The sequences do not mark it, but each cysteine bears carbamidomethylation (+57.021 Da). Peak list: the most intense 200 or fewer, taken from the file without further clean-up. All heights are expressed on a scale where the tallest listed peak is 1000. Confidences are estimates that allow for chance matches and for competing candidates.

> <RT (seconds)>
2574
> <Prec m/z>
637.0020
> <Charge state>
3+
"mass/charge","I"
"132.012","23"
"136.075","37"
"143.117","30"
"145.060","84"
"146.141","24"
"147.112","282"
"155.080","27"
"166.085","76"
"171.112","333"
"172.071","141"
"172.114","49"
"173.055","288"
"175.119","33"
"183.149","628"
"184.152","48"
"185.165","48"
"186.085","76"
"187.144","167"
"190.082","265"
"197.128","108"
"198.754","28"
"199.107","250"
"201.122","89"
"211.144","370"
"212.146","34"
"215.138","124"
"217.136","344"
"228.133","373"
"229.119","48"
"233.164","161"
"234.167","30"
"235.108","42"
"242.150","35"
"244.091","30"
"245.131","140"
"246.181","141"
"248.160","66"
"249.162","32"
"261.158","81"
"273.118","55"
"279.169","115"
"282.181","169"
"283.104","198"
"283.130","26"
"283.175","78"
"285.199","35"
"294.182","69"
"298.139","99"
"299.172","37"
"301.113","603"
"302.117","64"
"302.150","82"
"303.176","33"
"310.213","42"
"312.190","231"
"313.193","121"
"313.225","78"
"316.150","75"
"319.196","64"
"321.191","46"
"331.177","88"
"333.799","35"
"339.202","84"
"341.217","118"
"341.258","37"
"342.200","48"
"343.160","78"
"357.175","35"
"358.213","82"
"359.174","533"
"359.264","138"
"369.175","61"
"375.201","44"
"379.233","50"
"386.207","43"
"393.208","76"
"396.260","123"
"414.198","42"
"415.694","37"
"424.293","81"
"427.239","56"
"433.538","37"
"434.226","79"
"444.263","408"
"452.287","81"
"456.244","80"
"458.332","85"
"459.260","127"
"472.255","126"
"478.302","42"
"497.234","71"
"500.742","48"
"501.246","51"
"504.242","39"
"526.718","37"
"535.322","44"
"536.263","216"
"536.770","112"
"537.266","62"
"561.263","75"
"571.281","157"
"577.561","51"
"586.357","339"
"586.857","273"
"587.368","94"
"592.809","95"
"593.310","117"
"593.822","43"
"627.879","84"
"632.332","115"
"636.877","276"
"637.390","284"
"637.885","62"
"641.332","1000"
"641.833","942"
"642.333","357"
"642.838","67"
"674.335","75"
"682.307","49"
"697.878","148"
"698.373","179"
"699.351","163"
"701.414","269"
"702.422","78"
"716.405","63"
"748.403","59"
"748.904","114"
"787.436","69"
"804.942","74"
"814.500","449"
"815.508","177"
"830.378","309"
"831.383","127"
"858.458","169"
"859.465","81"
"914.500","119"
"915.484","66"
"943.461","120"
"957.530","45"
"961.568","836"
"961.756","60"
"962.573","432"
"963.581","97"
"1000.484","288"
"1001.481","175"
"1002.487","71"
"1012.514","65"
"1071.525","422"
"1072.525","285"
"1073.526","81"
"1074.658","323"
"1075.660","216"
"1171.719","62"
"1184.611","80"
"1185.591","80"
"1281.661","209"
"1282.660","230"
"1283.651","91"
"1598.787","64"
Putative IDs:
#1 DGQLTLPLAGIMQHDATK: 99%
Modified residues: none
Theoretical neutral mass: 1907.9775 Da
Cleavages seen: 16 of 17
Organism: Mus musculus
Fragment matches: y1 (147.112) | y2 (248.160) | y3 (319.196) | y4 (434.226) | y5 (571.281) | y6 (699.351) | y7 (830.378) | y7++ (415.694) | y8 (943.461) | y9 (1000.484) | y9++ (500.742) | y10 (1071.525) | y10++ (536.263) | y11 (1184.611) | y11++ (592.809) | y12 (1281.661) | y12++ (641.332) | y13++ (697.878) | y14++ (748.403) | y15++ (804.942) | b2 (173.055) | b3 (301.113) | b4 (414.198) | y6-NH3 (682.307) | y12-H2O++ (632.332) | b3-H2O (283.104) | b5-H2O (497.234) | a2 (145.060) | a3 (273.118) | internal-LAG (242.150) | internal-PLA (282.181) | internal-GQL (299.172) | internal-GIM (302.150) | internal-PLAG (339.202) | internal-PLAGI (452.287) | b3 isotope (302.117) | y9++ isotope (501.246) | y10++ isotope (536.770) | y11++ isotope (593.310) | y12++ isotope (641.833) | y12++ 2nd isotope (642.333) | y12++ 3rd isotope (642.838) | y7 isotope (831.383) | y9 isotope (1001.481) | y9 2nd isotope (1002.487) | y10 isotope (1072.525) | y10 2nd isotope (1073.526) | y12 isotope (1282.660)
Probable second peptide in the scan: TPIFLNEVLVK, charge 2, m/z 636.88; its peaks: b2 (199.107) | y2 (246.181) | b3 (312.190) | y3 (359.264) | y4 (458.332) | b4 (459.260) | y6 (701.414) | y7 (814.500) | b8 (914.500) | y8 (961.568) | y9 (1074.658)

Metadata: The origin of the sample is Mus musculus. Conditions of this sample: strain: B16F10; material: cells; genotype: stable expression of TurboID-MFN2; extract: streptavidin pull-down of biotinylated proteins. The enzyme used for digestion was trypsin. MS instrument: Q Exactive | fragmentation: HCD.